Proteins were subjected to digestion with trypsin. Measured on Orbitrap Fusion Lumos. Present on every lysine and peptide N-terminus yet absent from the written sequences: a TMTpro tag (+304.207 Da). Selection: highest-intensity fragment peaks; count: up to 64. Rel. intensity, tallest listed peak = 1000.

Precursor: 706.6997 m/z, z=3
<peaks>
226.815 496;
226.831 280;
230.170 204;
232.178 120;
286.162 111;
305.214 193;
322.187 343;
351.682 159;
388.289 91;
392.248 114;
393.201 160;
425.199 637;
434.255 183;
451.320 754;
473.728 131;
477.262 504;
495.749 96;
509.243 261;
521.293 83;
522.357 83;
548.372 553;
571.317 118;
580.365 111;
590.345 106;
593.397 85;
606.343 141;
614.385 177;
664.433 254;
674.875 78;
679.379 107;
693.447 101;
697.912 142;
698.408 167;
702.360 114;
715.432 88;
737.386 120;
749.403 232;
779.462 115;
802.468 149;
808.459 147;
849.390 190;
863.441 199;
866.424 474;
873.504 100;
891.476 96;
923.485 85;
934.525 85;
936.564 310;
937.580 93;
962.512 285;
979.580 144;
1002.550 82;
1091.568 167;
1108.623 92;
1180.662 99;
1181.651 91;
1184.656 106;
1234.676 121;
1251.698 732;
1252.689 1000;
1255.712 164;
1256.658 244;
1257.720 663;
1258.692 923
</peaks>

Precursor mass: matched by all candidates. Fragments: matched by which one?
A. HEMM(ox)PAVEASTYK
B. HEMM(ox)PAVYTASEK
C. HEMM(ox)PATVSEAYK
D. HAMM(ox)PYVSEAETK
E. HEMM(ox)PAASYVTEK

A fits best. Matched b and y ion counts: 14 for A, 11 for B, 10 for C, 1 for D and 10 for E.

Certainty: 0.98
Annotation: 451.320: y1; 614.385: y2; 715.432: y3; 802.468: y4; 873.504: y5; 1002.550: y6; 571.317: b2; 286.162: b2^2; 702.360: b3; 351.682: b3^2; 849.390: b4; 425.199: b4^2; 473.728: b5^2; 509.243: b6^2; 698.408: y3-NH3; 1251.698: y9-H2O; 1252.689: y9-NH3; 305.214: cleaved tag